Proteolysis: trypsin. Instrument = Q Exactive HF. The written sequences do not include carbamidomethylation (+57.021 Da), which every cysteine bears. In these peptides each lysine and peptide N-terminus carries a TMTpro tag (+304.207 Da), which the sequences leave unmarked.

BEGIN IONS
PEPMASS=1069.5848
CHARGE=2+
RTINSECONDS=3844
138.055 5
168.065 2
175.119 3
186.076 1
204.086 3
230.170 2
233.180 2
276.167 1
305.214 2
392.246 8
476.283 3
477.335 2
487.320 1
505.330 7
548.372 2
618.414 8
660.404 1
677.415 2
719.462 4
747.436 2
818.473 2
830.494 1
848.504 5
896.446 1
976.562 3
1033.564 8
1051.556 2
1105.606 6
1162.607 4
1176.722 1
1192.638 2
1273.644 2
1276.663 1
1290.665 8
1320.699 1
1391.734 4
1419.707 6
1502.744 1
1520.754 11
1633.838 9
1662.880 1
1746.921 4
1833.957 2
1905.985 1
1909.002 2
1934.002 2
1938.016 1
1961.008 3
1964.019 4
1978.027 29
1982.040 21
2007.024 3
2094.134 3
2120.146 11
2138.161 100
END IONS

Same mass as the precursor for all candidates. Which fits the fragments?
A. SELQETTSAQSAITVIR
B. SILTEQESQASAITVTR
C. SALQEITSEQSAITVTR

Answer: B

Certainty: 0.99
Identified fragments: 2138.161 precursor+, 1520.754 y14+, 1633.838 y15+, 392.246 b1+, 618.414 b3+, 1290.665 y12+, 1033.564 y10+, 505.330 b2+, 1419.707 y13+, 1105.606 b7+, 848.504 b5+, 1746.921 y16+, 1162.607 y11+, 719.462 b4+, 1391.734 b10+, 976.562 b6+, 175.119 y1+, 476.283 y4+, 818.473 y8+, 305.214 cleaved tag, 1192.638 b8+, 477.335 a2+, 747.436 y7+, 1273.644 y12-NH3+, 660.404 y6+, 1320.699 b9+, 830.494 b5-H2O+, 487.320 b2-H2O+, 1502.744 y14-H2O+, 276.167 y2+, 1662.880 b13+